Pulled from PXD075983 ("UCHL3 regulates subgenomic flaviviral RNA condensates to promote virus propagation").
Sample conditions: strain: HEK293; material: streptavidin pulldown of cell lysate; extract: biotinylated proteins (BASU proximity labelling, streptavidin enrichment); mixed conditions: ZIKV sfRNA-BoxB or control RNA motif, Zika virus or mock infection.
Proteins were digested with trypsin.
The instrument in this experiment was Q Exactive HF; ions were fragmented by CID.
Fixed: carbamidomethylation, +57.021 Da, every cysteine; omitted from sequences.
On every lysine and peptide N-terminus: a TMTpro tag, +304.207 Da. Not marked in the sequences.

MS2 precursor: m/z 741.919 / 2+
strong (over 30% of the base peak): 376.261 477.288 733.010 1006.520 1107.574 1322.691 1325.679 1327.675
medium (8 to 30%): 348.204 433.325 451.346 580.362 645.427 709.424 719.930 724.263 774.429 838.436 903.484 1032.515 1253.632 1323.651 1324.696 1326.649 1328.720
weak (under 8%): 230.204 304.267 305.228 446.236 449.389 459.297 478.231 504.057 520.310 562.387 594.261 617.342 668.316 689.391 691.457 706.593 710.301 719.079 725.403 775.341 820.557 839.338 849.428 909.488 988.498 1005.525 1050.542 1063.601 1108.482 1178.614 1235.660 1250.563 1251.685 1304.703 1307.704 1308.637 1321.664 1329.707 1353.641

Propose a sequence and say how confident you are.
ATPAEEEK 99%

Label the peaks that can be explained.
y2: 580.36
y3: 709.42
y4: 838.44
y5: 909.49
y6: 1006.52
y7: 1107.57
b1: 376.26
b2: 477.29
b5: 774.43
b6: 903.48
b7: 1032.52
y5-H2O++: 446.24
y6-H2O: 988.50
b2-H2O: 459.30

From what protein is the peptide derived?
Periodic tryptophan protein 2 homolog (PWP2, Q15269), residues 261 to 268.